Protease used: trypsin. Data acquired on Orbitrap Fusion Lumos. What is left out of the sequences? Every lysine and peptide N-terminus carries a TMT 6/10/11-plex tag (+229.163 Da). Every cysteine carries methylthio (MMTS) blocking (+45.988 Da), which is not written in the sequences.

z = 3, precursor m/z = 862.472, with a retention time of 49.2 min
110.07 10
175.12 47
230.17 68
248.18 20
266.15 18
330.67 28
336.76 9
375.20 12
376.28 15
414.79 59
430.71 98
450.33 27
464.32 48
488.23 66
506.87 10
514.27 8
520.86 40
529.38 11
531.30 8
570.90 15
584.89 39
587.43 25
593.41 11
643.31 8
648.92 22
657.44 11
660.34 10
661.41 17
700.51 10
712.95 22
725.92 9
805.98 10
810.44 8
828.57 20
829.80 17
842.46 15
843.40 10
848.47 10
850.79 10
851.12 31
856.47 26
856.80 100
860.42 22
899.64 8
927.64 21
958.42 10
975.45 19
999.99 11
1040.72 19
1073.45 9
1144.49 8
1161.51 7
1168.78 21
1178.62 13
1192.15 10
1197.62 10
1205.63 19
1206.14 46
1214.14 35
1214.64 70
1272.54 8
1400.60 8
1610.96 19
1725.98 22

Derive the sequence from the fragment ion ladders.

Given a precursor m/z of 862.472 and a charge of 3+, the neutral mass equals 2584.394 Da.

In the y series, reading runs from the C-terminus and begins at water plus a proton (19.018):
y1 175.12: +156.10 = R
y3 375.20: +200.08 = a mass that would fit A + E
y4 531.30: +156.10 = R
y5 660.34: +129.04 = E
y7 860.42: +200.08 = a mass that would fit A + E
y8 975.45: +115.03 = D
y 1161.51: +186.06 = a mass that would fit W, or A + D, or E + G
From the last y ion to the whole peptide (MH+): 1423.89 = an unread stretch

For the b series, read from the N-terminus and start from a proton (1.007):
b1 587.43: +586.42 = K(+229.16) with the terminal +229.16
b2 700.51: +113.08 = L/I
b3 828.57: +128.06 = Q
b4 927.64: +99.07 = V
b5 1040.72: +113.08 = L/I
b6 1168.78: +128.06 = Q
b 1610.96: +442.18 = an unread stretch
b 1725.98: +115.02 = D

Between the cleavages of b 1168.78 and y 1161.51, by the precursor mass: 256.12 = a mass that would fit Q + Q

Together the steps give KLQVLQ(256.12 Da)(186.06 Da)D(200.08 Da)ER(200.08 Da)R, with each open stretch written as its mass. Each L may be isoleucine.

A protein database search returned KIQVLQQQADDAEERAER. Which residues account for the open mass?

256.12: QQ, 256.117 by calculation
186.06: AD, 186.064 by calculation
200.08: AE, 200.080 by calculation
200.08: AE, 200.080 by calculation
Calculated mass 2584.397 Da; observed 2584.394 Da.

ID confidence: 0.99
Marked peaks:
- y1, 175.12
- y3, 375.20
- y4, 531.30
- y4++, 266.15
- y5, 660.34
- y5++, 330.67
- y7, 860.42
- y7++, 430.71
- y8, 975.45
- y8++, 488.23
- y10, 1161.51
- y17++, 999.99
- b1, 587.43
- b2, 700.51
- b3, 828.57
- b3++, 414.79
- b4, 927.64
- b4++, 464.32
- b5, 1040.72
- b5++, 520.86
- b6, 1168.78
- b6++, 584.89
- b7++, 648.92
- b8++, 712.95
- b10, 1610.96
- b10++, 805.98
- b11, 1725.98
- b17++, 1206.14
- y4-NH3, 514.27
- y5-NH3, 643.31
- y7-NH3, 843.40
- y8-NH3, 958.42
- y9-NH3, 1073.45
- y10-NH3, 1144.49
- y11-NH3, 1272.54
- y12-NH3, 1400.60
- a4, 899.64
- precursor-H2O+++, 856.47
- precursor-NH3+++, 856.80
- intact tag, 230.17